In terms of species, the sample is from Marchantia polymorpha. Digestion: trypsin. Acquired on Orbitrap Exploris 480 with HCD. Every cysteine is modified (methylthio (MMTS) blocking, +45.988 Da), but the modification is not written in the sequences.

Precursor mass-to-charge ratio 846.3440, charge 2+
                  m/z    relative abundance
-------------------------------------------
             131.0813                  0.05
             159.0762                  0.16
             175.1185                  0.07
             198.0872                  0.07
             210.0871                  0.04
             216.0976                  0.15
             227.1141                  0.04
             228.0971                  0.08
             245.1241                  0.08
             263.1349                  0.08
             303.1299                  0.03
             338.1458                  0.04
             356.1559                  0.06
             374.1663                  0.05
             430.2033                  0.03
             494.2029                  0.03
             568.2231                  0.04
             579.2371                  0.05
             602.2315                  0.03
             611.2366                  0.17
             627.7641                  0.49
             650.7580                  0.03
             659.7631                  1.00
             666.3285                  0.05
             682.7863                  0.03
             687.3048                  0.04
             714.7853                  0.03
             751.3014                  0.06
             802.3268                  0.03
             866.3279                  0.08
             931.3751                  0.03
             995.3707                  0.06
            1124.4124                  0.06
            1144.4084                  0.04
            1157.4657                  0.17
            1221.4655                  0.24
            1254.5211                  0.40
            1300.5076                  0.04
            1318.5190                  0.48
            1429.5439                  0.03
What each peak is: 175.1185: y1 | 494.2029: y4 | 751.3014: y6 | 866.3279: y7 | 995.3707: y8 | 1124.4124: y9 | 1221.4655: y10 | 611.2366: y10^2 | 1318.5190: y11 | 659.7631: y11^2 | 159.0762: b2 | 374.1663: b4 | 430.2033: y4-CH4SO | 687.3048: y6-CH4SO | 802.3268: y7-CH4SO | 931.3751: y8-CH4SO | 1157.4657: y10-CH4SO | 579.2371: y10-CH4SO^2 | 602.2315: y10-H2O^2 | 1254.5211: y11-CH4SO | 1300.5076: y11-H2O | 627.7641: y11-CH4SO^2 | 650.7580: y11-H2O^2 | 1429.5439: y12-NH3 | 714.7853: y12-H2O^2 | 228.0971: b3-H2O | 356.1559: b4-H2O | 131.0813: a2 | 198.0872: SQ-H2O internal | 216.0976: SQ internal | 303.1299: SSQ internal | 568.2231: PPEED internal
Best candidate: ASSQPPEEDQEM[Oxidation]GDR - 0.99
Modifications: oxidation on M12; Chemical formula: C65H102N20O31S; Theoretical neutral mass: 1690.6741 Da; Precursor mass error: -0.4 ppm; Explained intensity: 92%; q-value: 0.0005; Protein: Uncharacterized protein (AXG93_1823s1020, A0A176VWK6); Residues: 1838-1852; Observed mass: 1690.673 Da